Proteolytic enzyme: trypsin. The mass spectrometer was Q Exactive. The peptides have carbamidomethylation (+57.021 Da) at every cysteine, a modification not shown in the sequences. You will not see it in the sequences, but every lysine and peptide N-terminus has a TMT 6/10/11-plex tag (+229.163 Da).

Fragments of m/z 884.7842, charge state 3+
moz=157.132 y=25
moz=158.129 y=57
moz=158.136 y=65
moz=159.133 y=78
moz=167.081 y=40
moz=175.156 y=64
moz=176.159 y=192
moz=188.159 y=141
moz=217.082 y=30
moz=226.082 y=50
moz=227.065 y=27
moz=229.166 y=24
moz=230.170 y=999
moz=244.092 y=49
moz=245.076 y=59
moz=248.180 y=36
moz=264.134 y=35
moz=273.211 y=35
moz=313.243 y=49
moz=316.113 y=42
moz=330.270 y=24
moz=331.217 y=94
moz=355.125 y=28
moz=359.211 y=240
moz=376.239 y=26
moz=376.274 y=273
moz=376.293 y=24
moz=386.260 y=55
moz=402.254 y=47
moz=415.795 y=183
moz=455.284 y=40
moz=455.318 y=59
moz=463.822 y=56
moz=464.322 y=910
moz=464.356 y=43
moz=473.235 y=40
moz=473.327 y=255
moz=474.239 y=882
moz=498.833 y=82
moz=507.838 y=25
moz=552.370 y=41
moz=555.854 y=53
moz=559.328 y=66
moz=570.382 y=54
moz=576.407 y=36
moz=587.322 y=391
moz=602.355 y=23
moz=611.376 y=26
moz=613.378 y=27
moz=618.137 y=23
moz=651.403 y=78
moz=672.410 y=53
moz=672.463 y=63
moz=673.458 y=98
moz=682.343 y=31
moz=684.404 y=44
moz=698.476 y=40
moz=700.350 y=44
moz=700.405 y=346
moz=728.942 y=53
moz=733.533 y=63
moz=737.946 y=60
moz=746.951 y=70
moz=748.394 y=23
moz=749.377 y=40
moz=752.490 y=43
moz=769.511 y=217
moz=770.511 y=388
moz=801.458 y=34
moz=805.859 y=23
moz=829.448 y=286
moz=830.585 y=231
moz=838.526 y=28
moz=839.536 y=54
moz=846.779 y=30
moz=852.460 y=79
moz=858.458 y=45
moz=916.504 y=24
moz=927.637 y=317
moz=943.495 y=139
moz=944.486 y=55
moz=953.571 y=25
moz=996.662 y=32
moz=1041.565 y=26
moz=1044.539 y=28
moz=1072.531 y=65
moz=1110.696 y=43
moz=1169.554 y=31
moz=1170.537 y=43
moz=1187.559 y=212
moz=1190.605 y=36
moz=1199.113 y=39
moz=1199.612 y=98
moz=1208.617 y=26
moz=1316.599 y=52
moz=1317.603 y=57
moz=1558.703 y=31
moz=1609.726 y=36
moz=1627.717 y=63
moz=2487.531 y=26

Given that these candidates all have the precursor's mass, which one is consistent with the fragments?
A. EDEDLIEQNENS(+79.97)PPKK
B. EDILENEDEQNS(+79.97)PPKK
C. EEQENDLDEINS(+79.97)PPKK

B - EDILENEDEQNS(+79.97)PPKK.

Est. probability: 0.99
Peak labels: 376.274 y1 +K | 733.533 y2 +K | 830.585 y3 +P | 415.795 y3 2+ | 927.637 y4 +P | 464.322 y4 2+ | 359.211 b1 +E | 474.239 b2 +D | 587.322 b3 +I | 700.405 b4 +L | 829.448 b5 +E | 943.495 b6 +N | 1072.531 b7 +E | 1187.559 b8 +D | 1316.599 b9 +E | 1558.703 b11 +QN | 996.662 y5-H3PO4 | 498.833 y5-H3PO4 2+ | 1110.696 y6-H3PO4 | 555.854 y6-H3PO4 2+ | 684.404 y8-H3PO4 2+ | 1169.554 b8-H2O | 1170.537 b8-NH3 | 1627.717 b12-H3PO4 | 331.217 a1 | 559.328 a3 | 672.410 a4 | 801.458 a5 | 1044.539 a7 | 217.082 internal-ED-CO | 226.082 internal-EN-H2O | 227.065 internal-ED-H2O | 244.092 internal-EN | 245.076 internal-ED | 455.318 internal-PK | 552.370 internal-PPK | 230.170 cleaved tag | 1317.603 b9 13C